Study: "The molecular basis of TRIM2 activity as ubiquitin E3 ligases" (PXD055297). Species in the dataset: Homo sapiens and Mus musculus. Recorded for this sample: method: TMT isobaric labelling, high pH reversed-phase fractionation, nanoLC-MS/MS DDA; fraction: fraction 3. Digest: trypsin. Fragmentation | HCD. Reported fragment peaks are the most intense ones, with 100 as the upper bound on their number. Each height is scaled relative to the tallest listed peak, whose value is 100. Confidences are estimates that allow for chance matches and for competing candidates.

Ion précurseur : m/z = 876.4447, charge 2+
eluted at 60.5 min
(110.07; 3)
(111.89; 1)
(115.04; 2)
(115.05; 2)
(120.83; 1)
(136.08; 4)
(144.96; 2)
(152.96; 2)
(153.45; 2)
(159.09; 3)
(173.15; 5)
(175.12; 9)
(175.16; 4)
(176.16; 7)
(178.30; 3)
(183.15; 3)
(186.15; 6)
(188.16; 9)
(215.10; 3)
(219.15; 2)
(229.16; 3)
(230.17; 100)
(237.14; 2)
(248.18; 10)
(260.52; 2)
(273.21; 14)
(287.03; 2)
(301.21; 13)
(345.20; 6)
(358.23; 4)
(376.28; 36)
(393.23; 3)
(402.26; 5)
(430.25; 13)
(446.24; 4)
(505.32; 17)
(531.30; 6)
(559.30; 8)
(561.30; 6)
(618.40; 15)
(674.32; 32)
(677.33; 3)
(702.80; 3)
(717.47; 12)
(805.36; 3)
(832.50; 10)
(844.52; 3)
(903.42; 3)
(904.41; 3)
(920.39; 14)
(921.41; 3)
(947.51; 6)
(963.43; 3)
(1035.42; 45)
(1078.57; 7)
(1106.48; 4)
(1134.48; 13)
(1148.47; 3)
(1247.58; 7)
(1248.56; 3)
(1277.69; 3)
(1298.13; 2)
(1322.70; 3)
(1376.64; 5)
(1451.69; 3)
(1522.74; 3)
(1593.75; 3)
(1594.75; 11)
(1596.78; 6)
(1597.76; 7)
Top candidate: (+229.16)-AEEDMDDVLEK(+229.16) (firm)
PTMs: a TMT 6/10/11-plex tag on the N-terminus and a TMT 6/10/11-plex tag on K11; Elemental formula: C68[13C]8H124N14[15N]2O28S; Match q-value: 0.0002; Source protein: Microtubule-associated protein 1B (Map1b, P14873); Position in protein: 997-1007
Peak identities: y1 (376.28) | y2 (505.32) | y3 (618.40) | y4 (717.47) | y5 (832.50) | y6 (947.51) | y7 (1078.57) | y10 (1451.69) | b1 (301.21) | b2 (430.25) | b3 (559.30) | b4 (674.32) | b5 (805.36) | b6 (920.39) | b7 (1035.42) | b8 (1134.48) | b9 (1247.58) | b10 (1376.64) | a1 (273.21) | a2 (402.26) | a3 (531.30) | internal DV (215.10) | tag ion (230.17)